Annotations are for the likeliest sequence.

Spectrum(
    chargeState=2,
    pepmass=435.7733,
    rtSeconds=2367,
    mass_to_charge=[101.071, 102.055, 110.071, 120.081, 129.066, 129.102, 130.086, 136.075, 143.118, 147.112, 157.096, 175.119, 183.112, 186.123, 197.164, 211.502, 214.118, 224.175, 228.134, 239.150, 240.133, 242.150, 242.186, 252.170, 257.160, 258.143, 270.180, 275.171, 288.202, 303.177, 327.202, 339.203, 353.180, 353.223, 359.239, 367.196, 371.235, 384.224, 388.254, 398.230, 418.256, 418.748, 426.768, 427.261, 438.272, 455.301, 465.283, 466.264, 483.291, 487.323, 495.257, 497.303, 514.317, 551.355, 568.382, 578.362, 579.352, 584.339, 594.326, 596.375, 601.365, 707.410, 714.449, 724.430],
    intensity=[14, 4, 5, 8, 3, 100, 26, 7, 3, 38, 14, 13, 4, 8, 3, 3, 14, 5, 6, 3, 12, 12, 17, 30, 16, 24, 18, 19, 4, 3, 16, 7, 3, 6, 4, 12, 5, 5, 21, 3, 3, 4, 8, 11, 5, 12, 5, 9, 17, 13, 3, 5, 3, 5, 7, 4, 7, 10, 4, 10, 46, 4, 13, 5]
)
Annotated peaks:
| m/z | ion |
|---|---|
| 147.112 | y1 |
| 275.171 | y2 |
| 388.254 | y3 |
| 487.323 | y4 |
| 601.365 | y5 |
| 714.449 | y6 |
| 157.096 | b1 |
| 270.180 | b2 |
| 384.224 | b3 |
| 483.291 | b4 |
| 242.150 | b4++ |
| 596.375 | b5 |
| 724.430 | b6 |
| 130.086 | y1-NH3 |
| 257.160 | y2-H2O |
| 258.143 | y2-NH3 |
| 584.339 | y5-NH3 |
| 252.170 | b2-H2O |
| 367.196 | b3-NH3 |
| 465.283 | b4-H2O |
| 466.264 | b4-NH3 |
| 578.362 | b5-H2O |
| 579.352 | b5-NH3 |
| 707.410 | b6-NH3 |
| 129.102 | a1 |
| 242.186 | a2 |
| 455.301 | a4 |
| 568.382 | a5 |
| 426.768 | precursor-H2O++ |
| 427.261 | precursor-NH3++ |
| 186.123 | internal NV-CO |
| 214.118 | internal NV |
| 228.134 | internal IN |
| 327.202 | internal INV |
| 101.071 | immonium Q |
Possible peptides:
* [Formyl]-KINVLQK - 90%
Mods: formylation on the N-terminus | Chemical formula: C39H71N11O11 | Share of listed intensity explained: 81% | Bond coverage: 6 of 6 | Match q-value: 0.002 | Order not shown by the fragments: none

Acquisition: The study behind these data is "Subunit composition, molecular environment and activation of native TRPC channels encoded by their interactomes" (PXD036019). The study's record names Mus musculus and Rattus norvegicus. The sample: material: brain plasma membrane-enriched fraction; genotype: TRPC1 knockout; treatment: affinity purification with anti-TRPC1 antibodies (1A+1B); extract: solubilised in ComplexioLyte CL-91. The sample was digested using trypsin.